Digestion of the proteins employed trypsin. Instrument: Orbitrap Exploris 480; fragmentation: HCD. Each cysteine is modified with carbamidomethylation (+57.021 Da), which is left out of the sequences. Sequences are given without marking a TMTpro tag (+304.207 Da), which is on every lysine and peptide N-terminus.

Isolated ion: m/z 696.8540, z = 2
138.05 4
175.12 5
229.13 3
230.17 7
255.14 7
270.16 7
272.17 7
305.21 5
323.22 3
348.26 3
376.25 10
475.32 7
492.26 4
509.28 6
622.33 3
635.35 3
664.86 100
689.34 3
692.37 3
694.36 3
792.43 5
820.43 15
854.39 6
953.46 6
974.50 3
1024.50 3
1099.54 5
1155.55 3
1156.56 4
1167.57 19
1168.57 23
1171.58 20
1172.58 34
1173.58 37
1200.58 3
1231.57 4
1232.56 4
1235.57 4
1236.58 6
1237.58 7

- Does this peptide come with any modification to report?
  Yes, list oxidation on M8.

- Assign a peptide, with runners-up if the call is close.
  1. AVCGQPGM[Oxidation]PR (firm)

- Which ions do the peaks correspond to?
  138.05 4 unknown
175.12 5 y1
229.13 3 unknown
230.17 7 unknown
255.14 7 y2-NH3
270.16 7 unknown
272.17 7 y2
305.21 5 tag ion
323.22 3 unknown
348.26 3 a1
376.25 10 b1
475.32 7 b2
492.26 4 unknown
509.28 6 y5-CH4SO
622.33 3 unknown
635.35 3 b3
664.86 100 prec-CH4SO++
689.34 3 unknown
692.37 3 b4
694.36 3 y7-CH4SO
792.43 5 a5
820.43 15 b5
854.39 6 y8-CH4SO
953.46 6 y9-CH4SO
974.50 3 b7
1024.50 3 unknown
1099.54 5 unknown
1155.55 3 unknown
1156.56 4 unknown
1167.57 19 unknown
1168.57 23 unknown
1171.58 20 unknown
1172.58 34 unknown
1173.58 37 unknown
1200.58 3 b9-H2O
1231.57 4 unknown
1232.56 4 unknown
1235.57 4 unknown
1236.58 6 unknown
1237.58 7 unknown

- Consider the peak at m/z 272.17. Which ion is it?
  The ion at m/z 272.17 is y2, corresponding to the last 2 residues (PR), charge 1+.

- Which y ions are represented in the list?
  y1 and y2.

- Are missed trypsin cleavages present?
  No missed cleavages.